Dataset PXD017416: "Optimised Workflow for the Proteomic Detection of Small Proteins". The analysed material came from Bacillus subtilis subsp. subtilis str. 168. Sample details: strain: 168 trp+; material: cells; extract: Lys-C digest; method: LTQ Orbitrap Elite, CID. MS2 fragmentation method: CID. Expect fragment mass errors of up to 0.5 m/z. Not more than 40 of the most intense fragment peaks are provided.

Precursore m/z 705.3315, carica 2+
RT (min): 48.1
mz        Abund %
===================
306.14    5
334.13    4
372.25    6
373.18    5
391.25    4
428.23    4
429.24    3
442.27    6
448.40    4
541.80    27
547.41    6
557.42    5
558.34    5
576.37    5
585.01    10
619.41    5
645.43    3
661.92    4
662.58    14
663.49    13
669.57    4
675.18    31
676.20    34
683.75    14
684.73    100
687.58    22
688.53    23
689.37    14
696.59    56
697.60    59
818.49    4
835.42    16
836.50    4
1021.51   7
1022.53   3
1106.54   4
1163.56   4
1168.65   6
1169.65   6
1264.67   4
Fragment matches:
y3 +DEK	391.25
y5 +GK[Carbamyl]	619.41
y7 +SE	835.42
y9 +GE	1021.51
y10 +F	1168.65
y10^2	585.01
b6	662.58
y7-NH3	818.49
y11-NH3	1264.67
b3-NH3	372.25
b4-H2O	428.23
b5-H2O	557.42
b5-NH3	558.34
b6-NH3	645.43
a5	547.41
a10	1106.54
parent-H2O^2	696.59
y7 13C	836.50
y9 13C	1022.53
y10 13C	1169.65
Ranking:
1. QLFGESEGK[Carbamyl]DEK (confidence 0.85)
Mods: carbamylation on K9 | Bonds covered: 6 of 11 | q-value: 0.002 | From protein: Glucose-6-phosphate isomerase (pgi, P80860) | Position in protein: 286-297 | Species: Bacillus subtilis | Precursor neutral mass: 1408.648 Da